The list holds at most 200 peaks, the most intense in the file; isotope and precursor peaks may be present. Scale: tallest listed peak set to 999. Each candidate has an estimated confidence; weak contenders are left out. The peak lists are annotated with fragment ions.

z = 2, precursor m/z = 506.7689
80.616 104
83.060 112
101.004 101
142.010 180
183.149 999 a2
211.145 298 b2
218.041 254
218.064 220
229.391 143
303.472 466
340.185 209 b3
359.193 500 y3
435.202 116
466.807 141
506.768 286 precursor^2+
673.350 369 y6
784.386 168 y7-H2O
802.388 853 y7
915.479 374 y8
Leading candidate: PIEVNTPDK
How sure: 99%
Chemical formula: C44H73N11O16 | Theoretical neutral mass: 1011.5237 Da | Bond coverage: 4 of 8 | Precursor neutral mass: 1011.523 Da | Residues the ladder does not order: V4-T6, P7-K9

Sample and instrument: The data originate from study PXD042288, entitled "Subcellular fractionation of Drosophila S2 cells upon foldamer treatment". Origin (species): Drosophila melanogaster. Experimental condition: material: cultured cells; medium: Schneider's Drosophila medium; time: 48 h. Protease for the digest: trypsin. These are HCD spectra acquired on Q Exactive HF.